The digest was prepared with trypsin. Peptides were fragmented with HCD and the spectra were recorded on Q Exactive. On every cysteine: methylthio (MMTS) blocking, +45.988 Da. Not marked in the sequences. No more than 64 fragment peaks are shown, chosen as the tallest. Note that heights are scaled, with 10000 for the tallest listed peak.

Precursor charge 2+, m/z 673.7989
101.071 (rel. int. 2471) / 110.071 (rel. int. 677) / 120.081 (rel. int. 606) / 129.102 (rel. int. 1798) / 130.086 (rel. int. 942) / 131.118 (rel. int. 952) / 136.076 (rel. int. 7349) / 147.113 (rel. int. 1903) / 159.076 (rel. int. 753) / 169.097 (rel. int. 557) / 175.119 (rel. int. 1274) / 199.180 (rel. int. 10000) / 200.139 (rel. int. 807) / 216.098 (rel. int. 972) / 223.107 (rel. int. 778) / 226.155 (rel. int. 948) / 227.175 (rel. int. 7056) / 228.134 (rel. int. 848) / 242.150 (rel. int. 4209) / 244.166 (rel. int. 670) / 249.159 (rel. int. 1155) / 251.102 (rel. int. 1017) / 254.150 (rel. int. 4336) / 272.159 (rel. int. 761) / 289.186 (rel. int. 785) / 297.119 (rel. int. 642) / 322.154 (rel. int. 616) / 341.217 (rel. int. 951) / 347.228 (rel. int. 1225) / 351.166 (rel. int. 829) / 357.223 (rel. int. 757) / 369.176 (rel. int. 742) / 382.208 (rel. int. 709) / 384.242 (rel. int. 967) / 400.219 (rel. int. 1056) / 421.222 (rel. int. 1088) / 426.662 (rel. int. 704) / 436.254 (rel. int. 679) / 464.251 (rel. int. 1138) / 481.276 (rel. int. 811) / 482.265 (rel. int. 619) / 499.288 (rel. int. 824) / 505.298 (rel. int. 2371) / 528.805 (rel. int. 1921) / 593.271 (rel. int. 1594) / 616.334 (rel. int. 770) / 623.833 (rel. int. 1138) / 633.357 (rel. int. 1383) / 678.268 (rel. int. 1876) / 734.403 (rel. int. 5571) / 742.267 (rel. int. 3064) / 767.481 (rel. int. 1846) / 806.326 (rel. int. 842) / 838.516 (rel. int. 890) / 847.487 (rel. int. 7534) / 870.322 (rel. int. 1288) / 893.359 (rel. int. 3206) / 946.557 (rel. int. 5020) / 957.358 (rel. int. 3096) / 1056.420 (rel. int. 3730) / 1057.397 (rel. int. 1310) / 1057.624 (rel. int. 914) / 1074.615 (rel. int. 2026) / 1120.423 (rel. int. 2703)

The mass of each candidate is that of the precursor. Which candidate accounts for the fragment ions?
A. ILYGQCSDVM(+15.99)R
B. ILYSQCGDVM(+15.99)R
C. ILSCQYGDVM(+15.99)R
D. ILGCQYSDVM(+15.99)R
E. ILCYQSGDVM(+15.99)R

Answer B: ILYSQCGDVM(+15.99)R. Ion types: b and y; matched: 6 for A, 9 for B, 6 for C, 5 for D and 6 for E.

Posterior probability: 0.99
Peak annotations:
imm Q	101.071
imm Y	136.076
y1	175.119
a2	199.180
b2	227.175
y2	322.154
y3-CH4SO	357.223
y3	421.222
y7-H2O++	426.662
y5	593.271
y6-CH4SO	678.268
y6	742.267
y7-CH4SO	806.326
y7	870.322
y8-CH4SO	893.359
y8	957.358
y9-CH4SO	1056.420
y9	1120.423
Probably mixed in: GTIQVITQGTSLK (2+, m/z 673.39): y1 147.113, b2 159.076, b3 272.159, y3 347.228, b4 400.219, b5 499.288, y5 505.298, y6 633.357, y7 734.403, y8 847.487, y9 946.557, y10 1074.615